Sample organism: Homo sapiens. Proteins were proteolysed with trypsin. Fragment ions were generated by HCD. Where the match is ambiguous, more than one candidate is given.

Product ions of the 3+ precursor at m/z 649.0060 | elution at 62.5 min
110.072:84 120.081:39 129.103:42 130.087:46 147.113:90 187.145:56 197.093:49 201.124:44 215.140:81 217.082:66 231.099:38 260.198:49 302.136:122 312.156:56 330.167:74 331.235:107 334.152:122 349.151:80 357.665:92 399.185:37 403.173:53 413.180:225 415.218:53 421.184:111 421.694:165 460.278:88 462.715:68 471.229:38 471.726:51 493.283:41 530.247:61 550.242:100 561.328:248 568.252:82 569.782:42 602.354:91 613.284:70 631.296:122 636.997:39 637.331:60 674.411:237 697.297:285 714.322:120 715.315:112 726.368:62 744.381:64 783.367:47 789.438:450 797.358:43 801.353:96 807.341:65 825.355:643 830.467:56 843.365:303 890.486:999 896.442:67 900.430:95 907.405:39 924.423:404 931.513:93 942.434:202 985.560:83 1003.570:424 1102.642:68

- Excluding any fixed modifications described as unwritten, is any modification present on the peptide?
  Yes, this peptide carries acetylation on the N-terminus.

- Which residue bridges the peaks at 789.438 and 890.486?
  Peak-to-peak difference 101.048; matches threonine (T), residue mass 101.048.

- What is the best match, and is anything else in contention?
  (+42.01)-TAHSFEQVLTDITEAIK
Confidence: high

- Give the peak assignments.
  110.072 -> imm. H, 120.081 -> imm. F, 129.103 -> y_1-H2O, 130.087 -> y_1-NH3, 147.113 -> y_1, 187.145 -> int LT-CO, 197.093 -> b_2-H2O, 215.140 -> int LT, 217.082 -> int TD, 231.099 -> int TE, 260.198 -> y_2, 302.136 -> int TEA, 312.156 -> int LTD-H2O, 330.167 -> int LTD, 331.235 -> y_3, 334.152 -> b_3-H2O, 349.151 -> b_6-H2O 2+, 413.180 -> b_7-H2O 2+, 415.218 -> int ITEA, 421.184 -> b_4-H2O, 460.278 -> y_4, 462.715 -> b_8-H2O 2+, 471.726 -> b_8 2+, 493.283 -> y_9-H2O 2+, 561.328 -> y_5, 568.252 -> b_5-H2O, 569.782 -> b_10-H2O 2+, 674.411 -> y_6, 697.297 -> b_6-H2O, 789.438 -> y_7, 825.355 -> b_7-H2O, 843.365 -> b_7, 890.486 -> y_8, 924.423 -> b_8-H2O, 942.434 -> b_8, 985.560 -> y_9-H2O, 1003.570 -> y_9, 1102.642 -> y_10

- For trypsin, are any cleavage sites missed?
  Count: 0.

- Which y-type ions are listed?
  y1, y2, y3, y4, y5, y6, y7, y8, y9 and y10.